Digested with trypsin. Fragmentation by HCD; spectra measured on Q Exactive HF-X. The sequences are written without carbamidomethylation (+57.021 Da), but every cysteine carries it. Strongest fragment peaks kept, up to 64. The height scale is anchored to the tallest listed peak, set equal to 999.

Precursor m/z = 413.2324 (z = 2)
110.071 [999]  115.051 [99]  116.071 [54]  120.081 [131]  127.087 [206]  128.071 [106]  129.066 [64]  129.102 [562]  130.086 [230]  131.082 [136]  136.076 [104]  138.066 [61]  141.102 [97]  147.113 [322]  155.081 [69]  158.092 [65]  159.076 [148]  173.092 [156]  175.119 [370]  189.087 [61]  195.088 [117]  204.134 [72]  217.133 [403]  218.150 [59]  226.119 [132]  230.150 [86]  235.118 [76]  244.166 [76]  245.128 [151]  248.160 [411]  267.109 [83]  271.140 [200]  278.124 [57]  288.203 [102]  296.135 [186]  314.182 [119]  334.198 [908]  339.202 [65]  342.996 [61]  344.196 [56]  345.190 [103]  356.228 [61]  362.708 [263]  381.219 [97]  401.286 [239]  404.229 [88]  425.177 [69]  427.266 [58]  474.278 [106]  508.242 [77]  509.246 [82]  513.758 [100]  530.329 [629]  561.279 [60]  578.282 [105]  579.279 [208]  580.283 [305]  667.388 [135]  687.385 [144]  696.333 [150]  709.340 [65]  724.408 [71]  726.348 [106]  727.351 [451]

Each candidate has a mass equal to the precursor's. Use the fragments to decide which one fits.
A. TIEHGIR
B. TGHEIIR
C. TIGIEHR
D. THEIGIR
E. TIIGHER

Candidate B. Matched b and y fragment ions: 4 for A, 11 for B, 3 for C, 4 for D and 3 for E.

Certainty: high, 99%
Peak annotations: y1 (175.12) | y2 (288.20) | y3 (401.29) | y4 (530.33) | y5 (667.39) | y5(2+) (334.20) | y6 (724.41) | y6(2+) (362.71) | b2 (159.08) | b3 (296.14) | b4 (425.18) | y1-17 (158.09) | b3-18 (278.12) | a2 (131.08) | prec-18(2+) (404.23) | immonium H (110.07)